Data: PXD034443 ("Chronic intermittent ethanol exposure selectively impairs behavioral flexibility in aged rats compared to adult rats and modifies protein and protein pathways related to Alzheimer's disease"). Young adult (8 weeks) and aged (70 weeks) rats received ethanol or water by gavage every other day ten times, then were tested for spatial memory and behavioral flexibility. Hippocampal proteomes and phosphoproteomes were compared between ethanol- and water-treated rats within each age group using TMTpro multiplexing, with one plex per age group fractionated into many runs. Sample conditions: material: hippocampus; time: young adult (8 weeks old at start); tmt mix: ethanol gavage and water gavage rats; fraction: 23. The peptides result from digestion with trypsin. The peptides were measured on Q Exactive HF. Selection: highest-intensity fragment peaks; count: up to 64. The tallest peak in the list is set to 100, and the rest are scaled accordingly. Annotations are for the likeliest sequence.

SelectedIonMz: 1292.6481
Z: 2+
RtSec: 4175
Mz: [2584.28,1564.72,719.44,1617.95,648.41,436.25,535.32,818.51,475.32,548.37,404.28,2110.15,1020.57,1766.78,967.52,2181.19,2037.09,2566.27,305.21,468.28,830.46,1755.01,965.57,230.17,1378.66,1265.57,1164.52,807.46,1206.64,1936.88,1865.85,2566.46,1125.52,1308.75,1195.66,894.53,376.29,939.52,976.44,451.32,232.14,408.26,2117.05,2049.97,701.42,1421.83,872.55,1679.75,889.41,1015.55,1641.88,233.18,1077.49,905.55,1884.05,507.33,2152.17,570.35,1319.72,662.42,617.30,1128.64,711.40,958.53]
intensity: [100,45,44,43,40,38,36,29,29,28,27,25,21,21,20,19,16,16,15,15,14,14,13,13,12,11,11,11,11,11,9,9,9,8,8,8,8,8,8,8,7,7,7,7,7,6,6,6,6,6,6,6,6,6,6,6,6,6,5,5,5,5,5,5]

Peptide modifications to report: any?
Yes. To report: a TMTpro tag on the N-terminus.

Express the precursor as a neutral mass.
2583.282 Da = 2 × (m/z − 1.00728).

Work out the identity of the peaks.
232.14 = y2 +GR, 617.30 = y6, 889.41 = y9 +GSQ, 976.44 = y10 +S, 1077.49 = y11 +T, 1164.52 = y12 +S, 1265.57 = y13 +T, 1378.66 = y14 +L, 1564.72 = y16 +GE, 1679.75 = y17 +D, 1766.78 = y18 +S, 1865.85 = y19 +V, 1936.88 = y20 +A, 2049.97 = y21 +L, 436.25 = b1 +(tmtpro)-M, 535.32 = b2 +V, 648.41 = b3 +L, 719.44 = b4 +A, 818.51 = b5 +V, 905.55 = b6 +S, 1020.57 = b7 +D, 1206.64 = b9 +GE, 1319.72 = b10 +L, 408.26 = a1, 507.33 = a2, 2584.28 = prec, 305.21 = intact tag

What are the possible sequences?
1. (tmtpro)-MVLAVSDGELTSTSGSQAQGEGR - 0.99

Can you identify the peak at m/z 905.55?
At m/z 905.55: b6, corresponding to the first 6 residues (MVLAVS), charge 1+.

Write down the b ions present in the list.
b1, b2, b3, b4, b5, b6, b7, b9 and b10.

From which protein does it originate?
Regulator of G-protein signaling 14 (Rgs14, O08773), residues 15 to 37.